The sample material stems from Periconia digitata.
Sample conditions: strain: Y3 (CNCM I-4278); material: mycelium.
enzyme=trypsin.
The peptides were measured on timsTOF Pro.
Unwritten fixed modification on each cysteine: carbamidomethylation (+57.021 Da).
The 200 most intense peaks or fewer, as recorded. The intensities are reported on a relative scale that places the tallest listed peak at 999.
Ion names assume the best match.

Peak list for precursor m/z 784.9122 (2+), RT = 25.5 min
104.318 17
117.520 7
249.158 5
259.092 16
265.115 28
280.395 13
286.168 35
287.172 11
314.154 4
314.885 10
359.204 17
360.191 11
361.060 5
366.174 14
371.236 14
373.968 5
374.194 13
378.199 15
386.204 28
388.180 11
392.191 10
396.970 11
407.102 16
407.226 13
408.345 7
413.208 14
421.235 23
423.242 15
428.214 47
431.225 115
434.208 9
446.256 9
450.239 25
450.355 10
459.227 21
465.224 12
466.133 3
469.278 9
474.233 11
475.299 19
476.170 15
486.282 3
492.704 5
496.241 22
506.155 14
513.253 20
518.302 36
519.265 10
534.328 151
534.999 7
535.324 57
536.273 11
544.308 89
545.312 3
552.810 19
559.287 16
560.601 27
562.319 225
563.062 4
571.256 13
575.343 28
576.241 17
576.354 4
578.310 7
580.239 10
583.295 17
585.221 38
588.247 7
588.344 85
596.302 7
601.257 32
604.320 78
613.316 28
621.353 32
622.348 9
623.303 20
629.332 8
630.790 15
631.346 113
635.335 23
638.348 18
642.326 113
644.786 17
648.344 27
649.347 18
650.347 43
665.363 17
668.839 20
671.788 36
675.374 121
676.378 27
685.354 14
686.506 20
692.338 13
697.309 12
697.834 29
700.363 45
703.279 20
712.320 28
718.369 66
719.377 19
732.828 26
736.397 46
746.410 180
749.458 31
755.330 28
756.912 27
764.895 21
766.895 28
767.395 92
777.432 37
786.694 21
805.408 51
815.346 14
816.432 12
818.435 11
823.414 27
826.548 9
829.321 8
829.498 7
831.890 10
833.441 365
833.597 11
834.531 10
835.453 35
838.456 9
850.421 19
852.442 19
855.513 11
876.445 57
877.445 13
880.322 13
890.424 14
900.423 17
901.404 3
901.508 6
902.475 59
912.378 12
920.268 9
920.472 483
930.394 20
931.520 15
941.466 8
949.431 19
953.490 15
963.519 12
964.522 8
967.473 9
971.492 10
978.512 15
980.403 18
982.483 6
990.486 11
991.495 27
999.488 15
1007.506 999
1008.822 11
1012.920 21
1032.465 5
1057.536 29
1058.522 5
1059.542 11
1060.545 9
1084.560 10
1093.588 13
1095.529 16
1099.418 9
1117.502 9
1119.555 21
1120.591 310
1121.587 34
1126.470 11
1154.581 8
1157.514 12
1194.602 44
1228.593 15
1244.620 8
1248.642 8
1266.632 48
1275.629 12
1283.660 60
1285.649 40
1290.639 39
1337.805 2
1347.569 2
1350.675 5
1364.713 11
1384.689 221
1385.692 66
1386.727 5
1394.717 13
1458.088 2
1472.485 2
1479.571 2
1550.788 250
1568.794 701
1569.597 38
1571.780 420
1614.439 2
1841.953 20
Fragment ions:
588.344 → y5
675.374 → y6
746.410 → y7
833.441 → y8
920.472 → y9
1007.506 → y10
1120.591 → y11
1283.660 → y12
642.326 → y12²⁺
1384.689 → y13
562.319 → b5
823.414 → b8
1095.529 → b11
1194.602 → b12
1394.717 → b14
902.475 → y9-H2O
990.486 → y10-NH3
1266.632 → y12-NH3
431.225 → b4-H2O
544.308 → b5-H2O
631.346 → b6-H2O
718.369 → b7-H2O
805.408 → b8-H2O
876.445 → b9-H2O
534.328 → a5
265.115 → int TY
360.191 → int LTY-H2O
378.199 → int LTY
545.312 → b5-H2O isotope
676.378 → y6 isotope
719.377 → b7-H2O isotope
877.445 → b9-H2O isotope
1121.587 → y11 isotope
1385.692 → y13 isotope
Rank 1: ALTYLSSSASNVTVR
Match probability: 99%
Alternatives: none close
Formula: C67H113N19O24
Monoisotopic mass: 1567.8206 Da
Mass error: -6.8 ppm
Explained intensity: 51%
Cleavages seen: 12 of 14
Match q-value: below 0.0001
From protein: MAP kinase kinase kinase (PDIGIT_LOCUS772, A0A9W4U1L4)
Location: 1028-1042
Species: Periconia digitata
Observed mass: 1567.810 Da
Order taken from the database: A1-L2, T13-V14